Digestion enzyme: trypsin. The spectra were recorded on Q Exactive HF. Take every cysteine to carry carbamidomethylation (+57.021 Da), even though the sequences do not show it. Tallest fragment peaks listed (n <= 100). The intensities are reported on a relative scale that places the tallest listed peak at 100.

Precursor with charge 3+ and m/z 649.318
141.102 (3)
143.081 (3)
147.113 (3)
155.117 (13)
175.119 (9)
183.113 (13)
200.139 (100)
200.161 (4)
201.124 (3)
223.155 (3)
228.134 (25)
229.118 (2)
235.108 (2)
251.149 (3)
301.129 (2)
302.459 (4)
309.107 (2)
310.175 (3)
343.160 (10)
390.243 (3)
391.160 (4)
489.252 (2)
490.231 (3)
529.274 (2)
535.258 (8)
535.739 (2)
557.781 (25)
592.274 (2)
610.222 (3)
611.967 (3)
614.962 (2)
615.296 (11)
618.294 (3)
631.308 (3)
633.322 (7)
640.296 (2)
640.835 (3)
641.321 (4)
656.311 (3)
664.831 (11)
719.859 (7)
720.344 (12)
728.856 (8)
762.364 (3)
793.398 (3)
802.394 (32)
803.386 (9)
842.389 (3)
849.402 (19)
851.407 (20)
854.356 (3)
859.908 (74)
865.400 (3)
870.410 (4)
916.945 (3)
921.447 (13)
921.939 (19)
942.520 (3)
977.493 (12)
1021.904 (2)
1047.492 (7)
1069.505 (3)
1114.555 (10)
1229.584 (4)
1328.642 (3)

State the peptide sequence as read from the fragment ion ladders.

Given a precursor m/z of 649.318 and a charge of 3+, the neutral mass equals 1944.932 Da.

The y series is read from the C-terminus and starts from water plus a proton (19.018):
y1 175.119: +156.101 = R
y3 390.243: +215.124 = a gap (could be K + S, in either order)
y5 633.322: +243.079 = a gap (could be D + Q, or E + N, in either order)
y6 762.364: +129.042 = E
y7 849.402: +87.038 = S
y8 977.493: +128.091 = K
y9 1114.555: +137.062 = H
y10 1229.584: +115.029 = D
y11 1328.642: +99.058 = V
Delta (MH+ - last y): 617.30 = residues not identified by this step

b series, read from the N-terminus, starting from a proton (1.007):
b2 228.134: +227.127 = a gap (could be A + R, or L/I + N, or Q + V, in either order)
b3 343.160: +115.026 = D
b4 490.231: +147.071 = F
b5 618.294: +128.063 = Q

Reading, N- to C-terminus: (227.127 Da)DFQVDHKSE(243.079 Da)(215.124 Da)R (unresolved stretches are given as masses).

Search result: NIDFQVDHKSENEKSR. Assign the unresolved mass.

227.127: NI, 227.127 by calculation
243.079: NE, 243.086 by calculation
215.124: KS, 215.127 by calculation
Its calculated mass is 1944.929 Da, and the precursor gives 1944.932.

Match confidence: 99%
Ions assigned:
200.139: a2
859.908: y14²⁺
802.394: y13²⁺
557.781: y9²⁺
228.134: b2
851.407: y14-NH3²⁺
849.402: y7
720.344: y12-NH3²⁺
977.493: y8
615.296: y10²⁺
664.831: y11²⁺
343.160: b3
1114.555: y9
175.119: y1
728.856: y12²⁺
633.322: y5
719.859: y12-H2O²⁺
1229.584: y10
391.160: int DFQ
201.124: int ID-CO
793.398: y13-H2O²⁺
618.294: b5
762.364: y6
490.231: b4
656.311: y11-NH3²⁺
1328.642: y11
390.243: y3
489.252: y8²⁺
229.118: int ID